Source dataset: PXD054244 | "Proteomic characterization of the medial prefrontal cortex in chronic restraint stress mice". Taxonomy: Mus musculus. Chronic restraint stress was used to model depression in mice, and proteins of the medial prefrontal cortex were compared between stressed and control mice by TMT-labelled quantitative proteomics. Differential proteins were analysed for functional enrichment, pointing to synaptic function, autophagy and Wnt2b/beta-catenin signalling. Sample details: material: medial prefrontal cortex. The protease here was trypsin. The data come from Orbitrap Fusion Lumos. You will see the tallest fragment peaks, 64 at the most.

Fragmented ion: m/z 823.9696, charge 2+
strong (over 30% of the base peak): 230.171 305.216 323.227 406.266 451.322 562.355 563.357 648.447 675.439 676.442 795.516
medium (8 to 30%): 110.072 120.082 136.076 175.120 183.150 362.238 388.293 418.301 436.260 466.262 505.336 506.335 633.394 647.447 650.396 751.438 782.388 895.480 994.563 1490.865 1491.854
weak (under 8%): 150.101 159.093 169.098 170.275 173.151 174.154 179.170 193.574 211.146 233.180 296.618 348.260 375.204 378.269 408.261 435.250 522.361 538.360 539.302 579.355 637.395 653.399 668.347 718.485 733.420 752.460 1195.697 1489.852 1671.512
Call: (tmtpro)-MMTNLVMAK(tmtpro) - 90%
PTMs: a TMTpro tag on the N-terminus and a TMTpro tag on K9 | Elemental formula: C59[13C]14H129N13[15N]4O18S3 | Cleavages seen: 7 of 8 | From protein: Spastin (Spast, Q9QYY8) | Location: 179-187 | Order not fixed by the main ion series: M2-T3
Identified fragments:
m/z 305.216: cleaved tag
m/z 408.261: a1
m/z 436.260: b1
m/z 451.322: y1
m/z 505.336: y2-NH3
m/z 522.361: y2
m/z 539.302: a2
m/z 653.399: y3
m/z 668.347: b3
m/z 752.460: y4
m/z 782.388: b4
m/z 895.480: b5
m/z 994.563: b6